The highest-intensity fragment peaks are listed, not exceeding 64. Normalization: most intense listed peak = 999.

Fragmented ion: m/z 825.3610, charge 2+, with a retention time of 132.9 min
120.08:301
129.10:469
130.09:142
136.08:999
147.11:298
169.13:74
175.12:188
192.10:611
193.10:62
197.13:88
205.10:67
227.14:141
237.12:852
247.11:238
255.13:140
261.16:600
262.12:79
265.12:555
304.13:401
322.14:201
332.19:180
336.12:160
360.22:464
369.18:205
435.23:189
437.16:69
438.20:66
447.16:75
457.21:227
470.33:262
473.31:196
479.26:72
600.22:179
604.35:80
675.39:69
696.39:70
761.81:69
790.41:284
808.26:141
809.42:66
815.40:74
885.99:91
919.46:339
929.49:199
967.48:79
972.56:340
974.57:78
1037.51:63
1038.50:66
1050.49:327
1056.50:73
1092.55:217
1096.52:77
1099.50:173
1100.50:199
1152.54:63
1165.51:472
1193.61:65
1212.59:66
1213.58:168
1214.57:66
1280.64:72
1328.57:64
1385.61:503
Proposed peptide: YTGYDMEDAMIVNK
Confidence in the match: near certain
Molecular formula: C71H108N16O25S2
Theoretical neutral mass: 1648.7113 Da
Error: -2.3 ppm
Intensity explained: 59%
Protein match: DNA-directed RNA polymerase I subunit RPA2 (POLR1B, Q9H9Y6)
Protein positions: 748-761
Protein's organism: Homo sapiens
Observed mass: 1648.707 Da
Order not fixed by the main ion series: Y1-T2
Annotation:
147.11 → y1 +K
261.16 → y2 +N
360.22 → y3 +V
473.31 → y4 +I
604.35 → y5 +M
675.39 → y6 +A
790.41 → y7 +D
919.46 → y8 +E
1050.49 → y9 +M
1165.51 → y10 +D
1328.57 → y11 +Y
1385.61 → y12 +G
265.12 → b2 +YT
322.14 → b3 +G
600.22 → b5 +YD
129.10 → y1-H2O
130.09 → y1-NH3
247.11 → b2-H2O
304.13 → b3-H2O
237.12 → a2
336.12 → internal GYD
437.16 → internal TGYD
447.16 → internal MEDA
136.08 → immonium Y

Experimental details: Source organism: Homo sapiens. Experimental condition: strain: K562; treatment: none (nuclear proteome); extract: nuclear extract, FASP digest; method: label-free, UPS2 spike-in. Fragmentation technique: HCD.